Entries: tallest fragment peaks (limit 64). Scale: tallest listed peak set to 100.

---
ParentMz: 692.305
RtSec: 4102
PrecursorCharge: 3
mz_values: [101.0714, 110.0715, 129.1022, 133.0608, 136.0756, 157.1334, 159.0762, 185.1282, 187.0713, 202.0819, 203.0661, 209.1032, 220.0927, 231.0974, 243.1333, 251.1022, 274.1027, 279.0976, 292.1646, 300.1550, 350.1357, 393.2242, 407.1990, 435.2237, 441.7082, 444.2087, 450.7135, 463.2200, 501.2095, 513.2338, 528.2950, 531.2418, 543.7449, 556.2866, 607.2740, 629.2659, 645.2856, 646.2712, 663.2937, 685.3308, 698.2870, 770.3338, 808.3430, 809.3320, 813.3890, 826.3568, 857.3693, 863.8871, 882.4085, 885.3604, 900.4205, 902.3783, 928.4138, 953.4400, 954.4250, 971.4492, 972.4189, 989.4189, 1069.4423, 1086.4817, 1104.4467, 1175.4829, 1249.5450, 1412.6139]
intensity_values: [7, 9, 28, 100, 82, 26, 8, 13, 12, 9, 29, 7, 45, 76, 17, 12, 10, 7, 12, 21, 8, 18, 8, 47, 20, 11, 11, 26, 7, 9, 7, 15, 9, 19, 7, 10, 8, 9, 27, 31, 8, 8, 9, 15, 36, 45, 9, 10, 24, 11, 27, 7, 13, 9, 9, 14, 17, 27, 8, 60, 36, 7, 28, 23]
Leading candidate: AIAHYEQSADYYKGEESN 99%
Modifications: none; Elemental formula: C90H127N23O34; Bonds covered: 13 of 17; Order taken from the database: A1-I2, A3-H4, K13-E15
Fragment annotation: imm Q (101.0714) | imm H (110.0715) | y1 (133.0608) | imm Y (136.0756) | a2 (157.1334) | internal SA (159.0762) | b2 (185.1282) | internal AD (187.0713) | y2-18 (202.0819) | y2-17 (203.0661) | internal AH (209.1032) | y2 (220.0927) | internal DY-28 (251.1022) | internal SAD (274.1027) | internal DY (279.0976) | internal YK (292.1646) | internal ADY (350.1357) | b4 (393.2242) | b7^2 (407.1990) | b8-18^2 (441.7082) | internal KGEE (444.2087) | b8^2 (450.7135) | internal AHYE (501.2095) | a5 (528.2950) | b10^2 (543.7449) | b5 (556.2866) | y6-18 (645.2856) | y6-17 (646.2712) | y6 (663.2937) | b6 (685.3308) | y7-18 (808.3430) | y7-17 (809.3320) | b7 (813.3890) | y7 (826.3568) | b15^2 (863.8871) | b8-18 (882.4085) | b8 (900.4205) | b16^2 (928.4138) | b9-18 (953.4400) | b9-17 (954.4250) | b9 (971.4492) | y8 (989.4189) | b10 (1086.4817) | y9 (1104.4467) | y10 (1175.4829) | b11 (1249.5450) | b12 (1412.6139)

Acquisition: Derived from Homo sapiens. Sample details: material: prostate tissue, FFPE radical prostatectomy; extract: whole cell protein extract, FASP digest; method: super-SILAC spike-in, SAX fractionation, Q Exactive. Peptides were fragmented with HCD.